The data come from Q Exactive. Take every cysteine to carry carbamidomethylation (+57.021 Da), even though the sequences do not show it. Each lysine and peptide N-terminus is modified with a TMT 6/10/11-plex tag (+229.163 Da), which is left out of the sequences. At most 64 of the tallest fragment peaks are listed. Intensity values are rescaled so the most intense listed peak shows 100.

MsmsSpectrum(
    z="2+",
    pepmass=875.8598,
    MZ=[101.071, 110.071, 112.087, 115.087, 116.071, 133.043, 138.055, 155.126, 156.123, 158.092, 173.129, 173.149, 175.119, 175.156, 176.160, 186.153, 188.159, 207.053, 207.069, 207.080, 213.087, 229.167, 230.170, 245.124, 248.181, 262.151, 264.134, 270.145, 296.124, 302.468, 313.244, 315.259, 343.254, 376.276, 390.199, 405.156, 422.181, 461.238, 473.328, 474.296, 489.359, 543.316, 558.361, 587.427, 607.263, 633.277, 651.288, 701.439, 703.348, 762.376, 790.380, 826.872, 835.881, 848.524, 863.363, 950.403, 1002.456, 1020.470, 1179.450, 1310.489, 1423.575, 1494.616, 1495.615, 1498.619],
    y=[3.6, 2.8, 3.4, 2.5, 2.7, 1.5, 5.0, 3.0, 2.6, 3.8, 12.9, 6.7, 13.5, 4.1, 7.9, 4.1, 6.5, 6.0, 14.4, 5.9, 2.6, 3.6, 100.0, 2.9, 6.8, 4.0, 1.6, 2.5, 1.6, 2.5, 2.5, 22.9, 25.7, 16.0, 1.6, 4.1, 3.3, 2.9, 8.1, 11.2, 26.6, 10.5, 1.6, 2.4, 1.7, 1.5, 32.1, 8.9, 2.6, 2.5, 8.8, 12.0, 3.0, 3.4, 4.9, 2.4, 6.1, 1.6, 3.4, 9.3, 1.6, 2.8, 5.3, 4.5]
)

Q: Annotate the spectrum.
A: 175.119 y1 | 262.151 y2 | 422.181 y3 | 651.288 y5 | 863.363 y7 | 950.403 y8 | 343.254 b1 | 474.296 b2 | 158.092 y1-NH3 | 245.124 y2-NH3 | 405.156 y3-NH3 | 633.277 y5-H2O | 1179.450 y10-H3PO4 | 1310.489 y11-H3PO4 | 543.316 b3-H3PO4 | 703.348 b4-H3PO4 | 790.380 b5-H3PO4 | 1002.456 b7-H3PO4 | 315.259 a1 | 826.872 parent-H3PO4++ | 101.071 immonium Q | 112.087 immonium R-NH3 | 133.043 immonium C(cam) | 230.170 intact tag

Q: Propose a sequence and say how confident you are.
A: IMS[Phospho]CSPDTQCSR
Conf.: 0.90
Not ruled out: IMSCS[Phospho]PDTQCSR 0.10

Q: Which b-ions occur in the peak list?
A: b1 and b2.